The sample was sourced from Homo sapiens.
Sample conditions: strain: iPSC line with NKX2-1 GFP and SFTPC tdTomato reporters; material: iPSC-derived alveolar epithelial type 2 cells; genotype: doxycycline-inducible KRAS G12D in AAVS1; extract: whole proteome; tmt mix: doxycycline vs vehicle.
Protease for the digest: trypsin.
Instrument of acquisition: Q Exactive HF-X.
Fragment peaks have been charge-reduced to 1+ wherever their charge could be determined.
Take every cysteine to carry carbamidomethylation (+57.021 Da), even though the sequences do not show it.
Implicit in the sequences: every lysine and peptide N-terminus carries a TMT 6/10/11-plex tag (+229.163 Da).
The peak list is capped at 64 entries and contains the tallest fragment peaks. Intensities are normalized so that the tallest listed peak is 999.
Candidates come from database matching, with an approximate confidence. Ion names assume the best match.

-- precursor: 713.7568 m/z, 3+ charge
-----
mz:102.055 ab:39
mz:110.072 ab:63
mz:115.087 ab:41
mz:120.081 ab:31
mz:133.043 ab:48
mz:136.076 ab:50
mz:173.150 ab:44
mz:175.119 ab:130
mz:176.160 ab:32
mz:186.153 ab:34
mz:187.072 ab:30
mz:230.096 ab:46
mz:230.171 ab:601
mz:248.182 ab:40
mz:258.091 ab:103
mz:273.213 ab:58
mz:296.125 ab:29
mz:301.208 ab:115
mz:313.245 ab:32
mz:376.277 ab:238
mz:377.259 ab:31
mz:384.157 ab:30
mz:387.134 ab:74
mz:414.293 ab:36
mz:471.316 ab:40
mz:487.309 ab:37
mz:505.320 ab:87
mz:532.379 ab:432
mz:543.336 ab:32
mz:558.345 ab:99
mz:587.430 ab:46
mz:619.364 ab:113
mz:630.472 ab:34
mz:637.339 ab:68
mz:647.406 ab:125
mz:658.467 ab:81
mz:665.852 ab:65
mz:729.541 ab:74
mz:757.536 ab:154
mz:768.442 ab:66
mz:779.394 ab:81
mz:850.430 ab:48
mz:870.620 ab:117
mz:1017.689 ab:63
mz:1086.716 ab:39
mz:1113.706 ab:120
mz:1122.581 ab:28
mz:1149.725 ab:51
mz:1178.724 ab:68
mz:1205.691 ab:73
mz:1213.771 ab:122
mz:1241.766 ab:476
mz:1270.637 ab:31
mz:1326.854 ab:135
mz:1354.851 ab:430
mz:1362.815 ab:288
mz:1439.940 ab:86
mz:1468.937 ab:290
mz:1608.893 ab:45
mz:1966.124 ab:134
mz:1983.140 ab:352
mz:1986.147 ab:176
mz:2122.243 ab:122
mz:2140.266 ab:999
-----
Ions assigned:
175.12	y1+
532.38	y2+
647.41	y3+
1122.58	y7+
587.43	b1+
658.47	b2+
757.54	b3+
870.62	b4+
1017.69	b5+
630.47	a2+
729.54	a3+
120.08	imm. F
133.04	imm. C(cam)
230.17	whole tag
Candidates:
1. KAVLFCLSDDKR, almost certain
Molecular formula: C87[13C]12H166N21[15N]3O25S
Calculated monoisotopic mass: 2138.2490 Da
Error: -0.2 ppm
Share of listed intensity explained: 25%
Backbone bonds with an ion: 8 of 11
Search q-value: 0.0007
From protein: Cofilin-2 (CFL2, Q9Y281)
Protein's organism: Homo sapiens
Observed mass: 2138.249 Da
Residues the ladder does not order: C6-D9